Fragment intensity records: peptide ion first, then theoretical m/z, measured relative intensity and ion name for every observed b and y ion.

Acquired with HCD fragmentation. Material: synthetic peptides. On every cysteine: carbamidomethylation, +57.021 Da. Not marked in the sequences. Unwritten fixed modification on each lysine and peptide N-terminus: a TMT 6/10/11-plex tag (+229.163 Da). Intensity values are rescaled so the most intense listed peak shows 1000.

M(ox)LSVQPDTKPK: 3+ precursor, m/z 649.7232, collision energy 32
377.206;77 b1 | 466.321;1000 y4++ | 473.328;231 y2 | 572.361;192 y6++ | 685.924;38 y8++ | 729.440;38 y9++ | 737.921;77 b9++ | 785.982;77 y10++ | 804.449;38 b5 | 1016.528;115 b7 |
1143.714;77 y6

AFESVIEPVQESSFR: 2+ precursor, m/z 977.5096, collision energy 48
175.119;540 y1 | 301.207;1000 b1 | 322.187;140 y2 | 409.219;110 y3 | 448.276;430 b2 | 496.251;300 y4 | 577.318;680 b3 | 625.294;50 y5 | 664.350;870 b4 | 753.353;30 y6 |
763.419;440 b5 | 852.421;20 y7 | 876.503;140 b6 | 949.474;230 y8 | 1005.545;100 b7 | 1078.516;30 y9 | 1191.600;30 y10

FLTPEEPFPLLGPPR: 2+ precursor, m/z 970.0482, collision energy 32
175.119;10 y1 | 369.224;60 y3 | 377.239;460 b1 | 426.246;100 y4 | 490.323;530 b2 | 539.330;40 y5 | 591.370;950 b3 | 674.867;20 y12++ | 725.390;10 y13++ | 749.467;90 y7 |
817.466;130 b5 | 896.535;20 y8 | 946.508;280 b6 | 993.588;450 y9 | 1043.561;10 b7 | 1122.631;140 y10 | 1190.630;110 b8 | 1251.673;40 y11 | 1348.726;1000 y12 | 1400.766;40 b10 |
1449.774;300 y13 | 1513.850;70 b11 | 1562.858;240 y14 | 1570.872;60 b12

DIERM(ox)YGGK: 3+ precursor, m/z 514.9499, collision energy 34
217.152;37 y2++ | 245.663;37 y3++ | 327.195;56 y4++ | 345.197;389 b1 | 372.216;574 b4++ | 376.276;148 y1 | 433.297;315 y2 | 445.734;93 b5++ | 458.281;315 b2 | 478.763;148 y6++ |
490.319;1000 y3 | 543.284;19 y7++ | 587.324;296 b3 | 599.826;204 y8++ | 653.382;370 y4 | 800.417;37 y5

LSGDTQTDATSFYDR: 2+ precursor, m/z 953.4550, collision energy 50
175.119;1000 y1 | 290.146;100 y2 | 343.254;380 b1 | 430.286;190 b2 | 453.209;50 y3 | 487.308;120 b3 | 600.278;40 y4 | 602.335;620 b4 | 687.310;30 y5 | 703.382;110 b5 |
788.357;20 y6 | 831.441;60 b6 | 859.394;70 y7 | 1047.516;50 b8

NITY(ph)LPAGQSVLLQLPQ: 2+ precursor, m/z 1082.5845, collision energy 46
147.076;290 y1 | 244.129;770 y2 | 344.213;480 b1 | 357.213;40 y3 | 457.297;490 b2 | 558.345;490 b3 | 801.375;780 b4 | 914.459;1000 b5 | 1011.511;50 b6 | 1082.548;170 b7 |
1139.570;70 b8